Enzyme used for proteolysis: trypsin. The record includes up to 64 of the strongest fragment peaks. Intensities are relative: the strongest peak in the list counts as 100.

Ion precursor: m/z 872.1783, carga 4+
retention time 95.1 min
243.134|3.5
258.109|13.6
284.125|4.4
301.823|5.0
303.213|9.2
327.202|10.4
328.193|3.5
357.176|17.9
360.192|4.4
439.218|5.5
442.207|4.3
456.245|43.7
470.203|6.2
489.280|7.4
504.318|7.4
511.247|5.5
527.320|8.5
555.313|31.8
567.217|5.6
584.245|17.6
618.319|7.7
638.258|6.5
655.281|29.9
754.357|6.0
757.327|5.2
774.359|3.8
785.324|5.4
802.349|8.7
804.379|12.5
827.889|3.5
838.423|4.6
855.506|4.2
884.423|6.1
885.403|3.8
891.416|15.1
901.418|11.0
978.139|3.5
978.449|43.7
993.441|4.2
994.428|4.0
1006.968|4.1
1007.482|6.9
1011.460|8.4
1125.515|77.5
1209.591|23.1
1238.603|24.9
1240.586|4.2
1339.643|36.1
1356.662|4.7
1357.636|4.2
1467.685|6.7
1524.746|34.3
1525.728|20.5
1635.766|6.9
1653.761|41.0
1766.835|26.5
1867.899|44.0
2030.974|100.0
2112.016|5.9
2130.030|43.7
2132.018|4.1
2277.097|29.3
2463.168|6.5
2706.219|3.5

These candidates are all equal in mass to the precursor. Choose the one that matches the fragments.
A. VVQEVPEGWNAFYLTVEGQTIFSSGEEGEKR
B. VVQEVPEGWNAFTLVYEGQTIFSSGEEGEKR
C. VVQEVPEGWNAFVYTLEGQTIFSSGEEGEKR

It's C: VVQEVPEGWNAFVYTLEGQTIFSSGEEGEKR.

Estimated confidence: 99%
Assigned peaks: int. LE = 243.134, int. QE = 258.109, int. PEG = 284.125, y2+ = 303.213, b3+ = 327.202, int. VQE = 357.176, b4-NH3+ = 439.218, b4+ = 456.245, int. PEGW = 470.203, y4+ = 489.280, a5+ = 527.320, b5+ = 555.313, int. PEGWN = 584.245, y5+ = 618.319, int. PEGWNA = 655.281, y14-NH3++ = 754.357, y7+ = 804.379, b8+ = 838.423, y8+ = 891.416, y9+ = 978.449, y18-H2O++ = 1006.968, b9-NH3+ = 1007.482, y10+ = 1125.515, b11+ = 1209.591, y11+ = 1238.603, y12+ = 1339.643, b12+ = 1356.662, y13+ = 1467.685, y14+ = 1524.746, y15-H2O+ = 1635.766, y15+ = 1653.761, y16+ = 1766.835, y17+ = 1867.899, y18+ = 2030.974, y19-H2O+ = 2112.016, y19+ = 2130.030, y20+ = 2277.097